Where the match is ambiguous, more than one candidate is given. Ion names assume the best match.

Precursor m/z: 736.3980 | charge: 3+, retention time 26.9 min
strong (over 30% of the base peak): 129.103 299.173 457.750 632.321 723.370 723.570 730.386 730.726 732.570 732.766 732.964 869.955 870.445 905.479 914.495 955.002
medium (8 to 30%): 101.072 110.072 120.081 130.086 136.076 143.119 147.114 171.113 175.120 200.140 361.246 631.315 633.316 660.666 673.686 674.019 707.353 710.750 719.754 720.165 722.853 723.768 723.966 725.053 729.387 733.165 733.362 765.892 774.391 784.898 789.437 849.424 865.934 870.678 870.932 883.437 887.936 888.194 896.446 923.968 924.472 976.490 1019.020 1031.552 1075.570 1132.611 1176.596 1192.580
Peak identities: y(1) +K at 147.114; y(3) +TL at 361.246; y(7) at 789.437; y(10) +TNK at 1132.611; b(10) at 976.490; b(11) +V at 1075.570; b(12) +T at 1176.596; b(15)^2 +NKE at 774.391; b(18)^2 +IAD at 923.968; y(1)-H2O at 129.103; y(1)-NH3 at 130.086; b(15)-NH3^2 at 765.892; precursor-H2O^3 at 730.386; precursor-NH3^3 at 730.726; imm(F) at 120.081; b(18)^2+i at 924.472
Leading candidate: TGEAGRLFGSVTNKEIADTLK
Certainty: high
Formula: C95H159N27O33; Mass error: +5.8 ppm; Bonds covered: 7 of 20; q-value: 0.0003; From protein: Large ribosomal subunit protein bL9 (rplI, A0A8S0Y1P9); Position in protein: 83-103; Protein's organism: Acididesulfobacillus acetoxydans; Order not fixed by the main ion series: T1-S10, N13-K14, I16-D18, T19-L20
Another precursor seems to contribute: GIQVAGLTFKYDPGKPTMQR (3+), giving b(2) at 171.113; y(1) at 175.120; b(3) at 299.173; y(5) at 632.321; y(8) at 914.495; y(10) at 1192.580

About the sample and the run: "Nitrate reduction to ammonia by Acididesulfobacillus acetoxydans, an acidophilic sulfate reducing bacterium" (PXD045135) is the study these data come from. The sample comes from Acididesulfobacillus acetoxydans. Conditions of this sample: strain: DSM 29876; material: cells; medium: anoxic basal medium with glycerol and yeast extract; time: mid-exponential phase; treatment: sulfate as electron acceptor (20 mM sulfate). The protein sample was treated with trypsin for digestion. Spectra were acquired by HCD fragmentation; the instrument was Orbitrap Exploris 480.